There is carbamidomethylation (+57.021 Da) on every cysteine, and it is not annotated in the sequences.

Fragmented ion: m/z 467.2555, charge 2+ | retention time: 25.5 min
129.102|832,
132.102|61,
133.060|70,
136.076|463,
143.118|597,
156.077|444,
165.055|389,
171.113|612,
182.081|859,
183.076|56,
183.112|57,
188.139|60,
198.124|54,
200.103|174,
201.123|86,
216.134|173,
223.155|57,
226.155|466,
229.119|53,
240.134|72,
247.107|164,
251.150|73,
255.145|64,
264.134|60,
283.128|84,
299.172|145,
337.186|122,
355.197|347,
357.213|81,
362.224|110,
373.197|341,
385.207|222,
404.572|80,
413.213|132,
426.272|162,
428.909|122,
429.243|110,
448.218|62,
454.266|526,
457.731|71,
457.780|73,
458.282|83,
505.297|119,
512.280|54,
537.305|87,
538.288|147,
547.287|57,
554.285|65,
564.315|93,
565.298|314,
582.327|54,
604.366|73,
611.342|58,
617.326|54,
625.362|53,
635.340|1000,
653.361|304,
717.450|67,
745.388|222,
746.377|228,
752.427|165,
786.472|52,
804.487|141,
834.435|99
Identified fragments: 136.076 immonium Y | 143.118 a2 | 171.113 b2 | 182.081 y1 | 200.103 internal AQ | 201.123 internal EV-CO | 226.155 internal PK | 229.119 internal EV | 299.172 b3 | 337.186 internal PKE-H2O | 355.197 internal PKE | 357.213 internal KEV | 373.197 y6-H2O(2+) | 454.266 internal PKEV | 538.288 y4 | 617.326 y5-H2O | 625.362 a6 | 635.340 y5 | 653.361 b6 | 745.388 y6-H2O | 746.377 y6-NH3 | 752.427 b7 | 834.435 y7
Potential peptides:
1. VAQPKEVY [secure, 99%]
Modified residues: none | Calculated mass: 932.4967 Da | Error: -0.3 ppm | Share of listed intensity explained: 58% | Backbone bonds with an ion: 6 of 7 | Neutral mass: 932.496 Da | Termini: one end was not made by the enzyme | Order not fixed by the main ion series: K5-E6

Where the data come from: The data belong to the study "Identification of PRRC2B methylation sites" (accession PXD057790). The sample under study is from Homo sapiens. Sample conditions: strain: HEK 293T; extract: chymotrypsin digest. The protein sample was treated with chymotrypsin for digestion. Instrument and fragmentation method: Q Exactive, HCD.